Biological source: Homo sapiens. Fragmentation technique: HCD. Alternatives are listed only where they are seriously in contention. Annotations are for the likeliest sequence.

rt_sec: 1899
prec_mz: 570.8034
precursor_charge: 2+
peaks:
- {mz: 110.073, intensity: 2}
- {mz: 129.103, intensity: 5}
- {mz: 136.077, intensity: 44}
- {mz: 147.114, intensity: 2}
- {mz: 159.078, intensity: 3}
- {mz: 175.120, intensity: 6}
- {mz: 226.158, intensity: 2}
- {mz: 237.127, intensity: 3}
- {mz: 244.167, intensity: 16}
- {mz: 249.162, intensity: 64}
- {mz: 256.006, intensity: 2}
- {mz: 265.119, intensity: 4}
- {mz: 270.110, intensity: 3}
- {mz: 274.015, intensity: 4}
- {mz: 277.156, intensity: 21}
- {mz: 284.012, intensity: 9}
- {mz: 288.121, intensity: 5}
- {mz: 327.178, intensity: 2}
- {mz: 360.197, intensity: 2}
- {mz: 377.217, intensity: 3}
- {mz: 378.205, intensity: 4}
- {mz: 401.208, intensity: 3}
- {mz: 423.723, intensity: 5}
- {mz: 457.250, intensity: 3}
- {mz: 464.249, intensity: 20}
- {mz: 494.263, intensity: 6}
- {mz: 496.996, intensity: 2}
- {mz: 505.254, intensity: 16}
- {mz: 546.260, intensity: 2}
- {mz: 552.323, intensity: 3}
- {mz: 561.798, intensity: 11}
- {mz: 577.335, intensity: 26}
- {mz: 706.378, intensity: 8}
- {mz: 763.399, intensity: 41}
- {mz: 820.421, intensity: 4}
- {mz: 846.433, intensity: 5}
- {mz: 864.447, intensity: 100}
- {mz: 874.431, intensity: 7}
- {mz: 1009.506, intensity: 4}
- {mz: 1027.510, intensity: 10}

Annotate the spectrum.
136.08 is immonium Y, 159.08 is int TG, 175.12 is y1, 237.13 is int YT-CO, 249.16 is a2, 265.12 is int YT, 270.11 is int TGE-H2O, 277.16 is b2, 288.12 is int TGE, 360.20 is b3-H2O, 377.22 is y3, 378.21 is b3, 401.21 is int TGEI, 423.72 is y8-H2O++, 464.25 is y4, 505.25 is y9-H2O++, 546.26 is b5-H2O, 561.80 is prec-H2O++, 577.34 is y5, 706.38 is y6, 763.40 is y7, 846.43 is y8-H2O, 864.45 is y8, 1009.51 is y9-H2O, 1027.51 is y9

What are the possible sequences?
LYTGEISTTR
Estimated confidence: 99%

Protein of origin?
Protocadherin alpha-10 (PCDHA10, Q9Y5I2), residues 625 to 634 (not unique: other genes encoding it, 12).

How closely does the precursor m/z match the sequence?
The error is +8.8 ppm, given a calculated m/z of 570.7984.

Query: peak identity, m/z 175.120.
The signal at m/z 175.120 is annotated y1: the last residue (R), charge 1+.

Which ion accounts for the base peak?
The ion at m/z 864.447 is y8, corresponding to the last 8 residues (TGEISTTR), charge 1+.